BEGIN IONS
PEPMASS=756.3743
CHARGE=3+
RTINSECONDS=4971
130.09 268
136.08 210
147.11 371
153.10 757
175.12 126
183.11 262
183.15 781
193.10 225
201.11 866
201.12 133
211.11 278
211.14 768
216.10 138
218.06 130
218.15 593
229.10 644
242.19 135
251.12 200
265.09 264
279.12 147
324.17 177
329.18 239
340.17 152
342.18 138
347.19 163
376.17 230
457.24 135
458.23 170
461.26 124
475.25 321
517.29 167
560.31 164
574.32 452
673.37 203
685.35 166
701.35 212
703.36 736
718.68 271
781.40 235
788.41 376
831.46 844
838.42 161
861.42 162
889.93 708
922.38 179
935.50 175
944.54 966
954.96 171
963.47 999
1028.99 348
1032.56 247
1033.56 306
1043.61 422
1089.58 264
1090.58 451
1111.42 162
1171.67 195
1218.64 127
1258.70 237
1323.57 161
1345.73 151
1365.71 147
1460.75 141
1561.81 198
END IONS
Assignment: LPMFGC[+57.0215]TDSSQVLKEVQEAK
Confidence: very strong
Not ruled out: -
Calculated monoisotopic mass: 2266.0974 Da
Bond coverage: 19 of 19
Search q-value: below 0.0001
Protein's organism: Cajanus cajan
Precursor neutral mass: 2266.101 Da
Residues the ladder does not order: none
Peak assignments: y17 2+ 963.47; y8 944.54; internal-PM-CO 201.11; y7 831.46; a2 183.15; b2 211.14; y6 703.36; y16 2+ 889.93; internal-PM 229.10; y2 218.15; y5 574.32; y9 1043.61; y1 147.11; y18 2+ 1028.99; y4 475.25; y19 3+ 718.68; y1-NH3 130.09; y3-H2O 329.18; y11 1258.70; y14 2+ 781.40; internal-PMF 376.17; y12 2+ 673.37; internal-MF-CO 251.12; y14 1561.81; y10 1171.67; b8 922.38; b3-H2O 324.17; y17-NH3 2+ 954.96; y4-NH3 458.23; y6-H2O 685.35; y3 347.19; y15 2+ 861.42; b12 1323.57; y12 1345.73; internal-MF 279.12; y13 1460.75; b3 342.18; internal-SQ 216.10; y4-H2O 457.24; internal-LK 242.19; y2-NH3 201.12; internal-GC[+57.0215] 218.06

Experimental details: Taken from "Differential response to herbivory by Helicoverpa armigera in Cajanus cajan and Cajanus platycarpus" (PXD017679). Species of origin: Cajanus cajan. Leaf proteomes of pod borer susceptible Cajanus cajan and resistant wild relative Cajanus platycarpus are compared after Helicoverpa armigera herbivory. The design likely includes control and herbivore-fed leaves at time points such as 96 h. Sample conditions: material: leaf. enzyme=trypsin. The instrument used was Q Exactive HF.